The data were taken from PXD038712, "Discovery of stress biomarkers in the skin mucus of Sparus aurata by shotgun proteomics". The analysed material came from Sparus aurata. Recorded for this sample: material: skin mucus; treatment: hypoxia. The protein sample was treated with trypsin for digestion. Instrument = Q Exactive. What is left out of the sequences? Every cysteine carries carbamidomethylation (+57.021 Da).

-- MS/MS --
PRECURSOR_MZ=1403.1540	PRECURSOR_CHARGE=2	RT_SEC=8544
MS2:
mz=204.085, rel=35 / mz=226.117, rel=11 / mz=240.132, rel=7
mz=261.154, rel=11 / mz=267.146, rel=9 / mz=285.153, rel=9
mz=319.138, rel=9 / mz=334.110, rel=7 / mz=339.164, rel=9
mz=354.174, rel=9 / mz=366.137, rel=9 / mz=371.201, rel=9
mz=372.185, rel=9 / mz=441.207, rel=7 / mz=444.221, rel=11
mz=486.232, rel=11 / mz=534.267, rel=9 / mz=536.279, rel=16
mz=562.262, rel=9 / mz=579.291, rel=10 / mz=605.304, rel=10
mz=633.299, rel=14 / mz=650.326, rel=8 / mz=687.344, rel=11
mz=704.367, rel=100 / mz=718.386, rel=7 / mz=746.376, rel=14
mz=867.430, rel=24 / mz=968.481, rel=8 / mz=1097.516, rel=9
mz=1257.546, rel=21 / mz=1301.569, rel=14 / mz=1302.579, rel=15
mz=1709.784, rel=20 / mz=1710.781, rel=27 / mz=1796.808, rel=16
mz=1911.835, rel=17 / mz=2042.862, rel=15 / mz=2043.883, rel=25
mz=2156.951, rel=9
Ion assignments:
704.367 y6+
1710.781 y14+ isotope
867.430 y7+
1257.546 y10+
1709.784 y14+
1911.835 y16+
536.279 y4+
1796.808 y15+
2042.862 y17+
633.299 b6-NH3+
746.376 b7-NH3+
444.221 int PAFQ
261.154 y2+
226.117 int PQ
687.344 y6-NH3+
579.291 b5+
319.138 int FGN
285.153 int GNL
372.185 y3-NH3+
562.262 b5-NH3+
354.174 int PQQ
371.201 y3-H2O+
1097.516 y9+
267.146 a2+
650.326 b6+
968.481 y8+
441.207 int SPQQ
Candidates, best first: {"FFGNLAIMDSPQQVCETYPAFQNK": 0.99}
Molecular formula: C126H185N31O38S2
Calculated mass: 2804.2938 Da
Error: -0.1 ppm
Share of listed intensity explained: 72%
Source protein: 26S proteasome non-ATPase regulatory subunit 5 (PSMD5, A0A671W8D0)